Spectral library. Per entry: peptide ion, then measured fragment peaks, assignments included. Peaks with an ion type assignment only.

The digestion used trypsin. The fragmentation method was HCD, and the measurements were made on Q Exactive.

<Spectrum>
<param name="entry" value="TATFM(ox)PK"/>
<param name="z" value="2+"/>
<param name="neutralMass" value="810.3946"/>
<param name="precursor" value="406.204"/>
<mz>70.0659 74.0608 84.0815 120.0811 129.1025 130.0865 145.0971 147.1125 173.0921 226.1547 244.1653 274.1387 311.1554 320.1607 327.2014 346.6753 391.1994 396.1561 397.1997 474.2738 538.2697 575.3193 639.3171 646.3566 692.3479 710.3505</mz>
<intensity>7 44 7 4 5 2 100 4 45 5 29 1 3 3 3 10 7 2 8 3 12 17 25 3 3 4</intensity>
<annotation>"imm. P" "a1" "imm. K-NH3" "imm. F" "y1-H2O" "y1-NH3" "a2" "y1" "b2" "y2-H2O" "y2" "b3" "y5-H2O 2+" "y5 2+" "y3-CH4SO" "y6-H2O 2+" "y3" "int(TFM(ox))" "prec-H2O 2+" "y4-CH4SO" "y4" "y5-CH4SO" "y5" "y6-CH4SO" "y6-H2O" "y6"</annotation>
</Spectrum>
How sure: 0.99